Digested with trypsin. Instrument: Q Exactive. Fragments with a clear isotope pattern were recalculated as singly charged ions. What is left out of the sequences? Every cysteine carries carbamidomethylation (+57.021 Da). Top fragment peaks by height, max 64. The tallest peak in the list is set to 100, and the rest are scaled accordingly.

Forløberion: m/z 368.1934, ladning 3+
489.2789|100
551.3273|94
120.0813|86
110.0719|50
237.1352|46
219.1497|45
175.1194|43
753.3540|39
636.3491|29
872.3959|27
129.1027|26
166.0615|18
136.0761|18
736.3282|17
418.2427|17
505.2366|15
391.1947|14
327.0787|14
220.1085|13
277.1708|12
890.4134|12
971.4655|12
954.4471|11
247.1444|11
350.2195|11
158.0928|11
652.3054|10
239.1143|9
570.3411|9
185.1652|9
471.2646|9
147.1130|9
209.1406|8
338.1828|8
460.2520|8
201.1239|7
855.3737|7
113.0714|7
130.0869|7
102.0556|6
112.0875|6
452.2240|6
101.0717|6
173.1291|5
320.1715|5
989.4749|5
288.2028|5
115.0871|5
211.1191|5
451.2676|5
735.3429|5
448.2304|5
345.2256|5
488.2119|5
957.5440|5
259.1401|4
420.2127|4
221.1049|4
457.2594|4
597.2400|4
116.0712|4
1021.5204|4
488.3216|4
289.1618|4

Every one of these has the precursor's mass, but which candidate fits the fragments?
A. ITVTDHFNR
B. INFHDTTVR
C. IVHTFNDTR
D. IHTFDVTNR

The answer is IVHTFNDTR, option C. b and y ion matches: 3 for A, 2 for B, 9 for C and 4 for D.

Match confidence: secure
Explained peaks:
m/z 175.1194: y1
m/z 391.1947: y3
m/z 505.2366: y4
m/z 652.3054: y5
m/z 753.3540: y6
m/z 890.4134: y7
m/z 989.4749: y8
m/z 350.2195: b3
m/z 451.2676: b4
m/z 158.0928: y1-NH3
m/z 259.1401: y2-NH3
m/z 488.2119: y4-NH3
m/z 735.3429: y6-H2O
m/z 736.3282: y6-NH3
m/z 872.3959: y7-H2O
m/z 971.4655: y8-H2O
m/z 185.1652: a2
m/z 320.1715: int. VHT-H2O
m/z 338.1828: int. VHT
m/z 110.0719: imm H
m/z 112.0875: imm R-NH3
m/z 120.0813: imm F